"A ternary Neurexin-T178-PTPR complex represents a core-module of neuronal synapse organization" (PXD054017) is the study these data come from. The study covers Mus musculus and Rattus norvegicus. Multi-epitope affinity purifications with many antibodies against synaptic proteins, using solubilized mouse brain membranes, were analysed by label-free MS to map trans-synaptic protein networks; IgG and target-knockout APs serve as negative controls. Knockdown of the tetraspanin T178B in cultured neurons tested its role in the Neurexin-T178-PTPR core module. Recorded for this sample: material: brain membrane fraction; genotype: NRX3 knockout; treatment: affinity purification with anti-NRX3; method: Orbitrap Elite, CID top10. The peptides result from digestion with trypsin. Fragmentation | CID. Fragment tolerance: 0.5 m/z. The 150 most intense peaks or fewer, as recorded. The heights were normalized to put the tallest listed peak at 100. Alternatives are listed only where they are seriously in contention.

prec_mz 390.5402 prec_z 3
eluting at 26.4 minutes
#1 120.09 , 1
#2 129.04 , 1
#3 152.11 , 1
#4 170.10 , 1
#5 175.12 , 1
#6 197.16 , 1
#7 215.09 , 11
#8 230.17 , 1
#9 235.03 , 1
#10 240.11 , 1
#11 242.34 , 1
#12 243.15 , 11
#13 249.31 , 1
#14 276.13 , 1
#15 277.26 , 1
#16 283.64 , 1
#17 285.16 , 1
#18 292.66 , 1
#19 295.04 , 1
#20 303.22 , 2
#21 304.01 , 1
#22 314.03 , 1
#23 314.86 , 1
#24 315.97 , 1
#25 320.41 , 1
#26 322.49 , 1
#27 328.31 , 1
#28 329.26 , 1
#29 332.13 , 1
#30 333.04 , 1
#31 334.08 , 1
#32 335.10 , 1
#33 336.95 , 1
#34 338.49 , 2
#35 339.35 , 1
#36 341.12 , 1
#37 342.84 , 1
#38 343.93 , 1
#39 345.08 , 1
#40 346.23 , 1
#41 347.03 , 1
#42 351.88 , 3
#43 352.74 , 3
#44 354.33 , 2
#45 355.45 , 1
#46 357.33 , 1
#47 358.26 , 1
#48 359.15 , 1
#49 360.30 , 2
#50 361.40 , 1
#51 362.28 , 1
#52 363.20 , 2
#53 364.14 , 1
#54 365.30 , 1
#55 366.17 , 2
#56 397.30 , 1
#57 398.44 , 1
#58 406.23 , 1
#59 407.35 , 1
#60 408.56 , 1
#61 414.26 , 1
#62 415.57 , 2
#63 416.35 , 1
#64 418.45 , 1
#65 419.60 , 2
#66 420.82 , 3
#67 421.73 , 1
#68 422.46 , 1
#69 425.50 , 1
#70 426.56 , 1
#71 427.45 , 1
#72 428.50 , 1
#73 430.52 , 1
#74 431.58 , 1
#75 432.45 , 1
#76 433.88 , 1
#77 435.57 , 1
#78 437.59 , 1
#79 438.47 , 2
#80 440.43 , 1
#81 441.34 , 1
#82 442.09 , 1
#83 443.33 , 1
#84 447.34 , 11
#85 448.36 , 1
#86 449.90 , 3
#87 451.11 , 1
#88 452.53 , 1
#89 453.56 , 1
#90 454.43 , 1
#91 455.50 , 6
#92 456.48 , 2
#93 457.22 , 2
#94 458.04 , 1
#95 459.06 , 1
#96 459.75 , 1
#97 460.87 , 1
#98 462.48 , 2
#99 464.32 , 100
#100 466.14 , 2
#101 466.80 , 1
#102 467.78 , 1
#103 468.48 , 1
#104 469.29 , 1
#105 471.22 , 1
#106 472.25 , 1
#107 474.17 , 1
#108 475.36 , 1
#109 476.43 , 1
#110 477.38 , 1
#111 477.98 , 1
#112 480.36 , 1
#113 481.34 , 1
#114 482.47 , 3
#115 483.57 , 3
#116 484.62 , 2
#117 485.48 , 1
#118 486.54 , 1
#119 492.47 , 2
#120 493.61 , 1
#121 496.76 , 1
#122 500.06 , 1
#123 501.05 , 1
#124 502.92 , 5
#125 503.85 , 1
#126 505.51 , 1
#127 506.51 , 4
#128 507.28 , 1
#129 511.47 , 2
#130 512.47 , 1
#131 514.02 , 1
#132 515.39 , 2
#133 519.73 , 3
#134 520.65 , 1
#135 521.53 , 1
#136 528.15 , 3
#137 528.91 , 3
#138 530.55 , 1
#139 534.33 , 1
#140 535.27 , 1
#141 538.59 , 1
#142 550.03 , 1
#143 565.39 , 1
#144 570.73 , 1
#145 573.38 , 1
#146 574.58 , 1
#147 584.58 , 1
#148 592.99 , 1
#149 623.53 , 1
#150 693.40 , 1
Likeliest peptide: LEPHQVYGAR (0.99)
Calculated mass: 1168.5989 Da | Precursor error: -0.1 ppm | Intensity explained: 43% | Backbone bonds with an ion: 2 of 9 | Protein: Rho GTPase-activating protein 32 (Arhgap32, Q811P8) | Position in protein: 1517-1526 | Neutral mass: 1168.599 Da | Order not shown by the fragments: L1-E2, P3-V6, Y7-R10
Fragment matches:
215.09 → a2
243.15 → b2
352.74 → b6++
464.32 → y8++
466.14 → y4